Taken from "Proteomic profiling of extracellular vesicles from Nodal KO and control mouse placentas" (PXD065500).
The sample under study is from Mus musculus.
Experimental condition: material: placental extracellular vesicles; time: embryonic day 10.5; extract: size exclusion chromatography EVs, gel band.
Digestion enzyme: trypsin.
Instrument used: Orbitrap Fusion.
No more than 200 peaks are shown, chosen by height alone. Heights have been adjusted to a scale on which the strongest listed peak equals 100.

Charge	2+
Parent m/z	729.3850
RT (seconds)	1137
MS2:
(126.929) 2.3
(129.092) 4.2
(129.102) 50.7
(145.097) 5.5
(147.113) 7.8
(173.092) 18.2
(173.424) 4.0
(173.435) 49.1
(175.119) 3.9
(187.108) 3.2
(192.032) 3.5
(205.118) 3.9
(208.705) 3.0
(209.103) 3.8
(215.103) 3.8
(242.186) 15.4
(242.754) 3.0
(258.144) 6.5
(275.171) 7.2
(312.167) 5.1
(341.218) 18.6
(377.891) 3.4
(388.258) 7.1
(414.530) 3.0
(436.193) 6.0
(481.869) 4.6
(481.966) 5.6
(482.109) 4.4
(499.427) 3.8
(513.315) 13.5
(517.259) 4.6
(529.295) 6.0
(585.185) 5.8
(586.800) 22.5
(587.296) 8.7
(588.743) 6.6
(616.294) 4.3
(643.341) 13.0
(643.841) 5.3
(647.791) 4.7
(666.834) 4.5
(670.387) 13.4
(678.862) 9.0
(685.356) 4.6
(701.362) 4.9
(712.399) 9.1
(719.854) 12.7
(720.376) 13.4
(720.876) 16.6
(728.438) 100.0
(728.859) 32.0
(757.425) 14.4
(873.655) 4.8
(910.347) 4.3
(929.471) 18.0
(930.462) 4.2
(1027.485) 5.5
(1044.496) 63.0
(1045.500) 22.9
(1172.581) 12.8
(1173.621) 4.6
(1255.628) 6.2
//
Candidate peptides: {"TALKN[Deamidated]GDSPGQLQK": "secure, 99%"}
Calculated mass: 1456.7522 Da; Cleavages seen: 10 of 13; Organism: Mus musculus; Order not fixed by the main ion series: G6-D7, P9-Q11
Peaks accounted for: 129.102 is y1-H2O | 145.097 is a2 | 147.113 is y1 | 173.092 is b2 | 242.186 is internal LK | 258.144 is y2-NH3 | 275.171 is y2 | 388.258 is y3 | 529.295 is b5 | 586.800 is y11++ | 587.296 is y11++ isotope | 643.341 is y12++ | 643.841 is y12++ isotope | 670.387 is y6 | 678.862 is y13++ | 720.376 is precursor-H2O++ | 720.876 is precursor-NH3++ | 757.425 is y7 | 929.471 is y9 | 930.462 is y9 isotope | 1027.485 is y10-NH3 | 1044.496 is y10 | 1045.500 is y10 isotope | 1172.581 is y11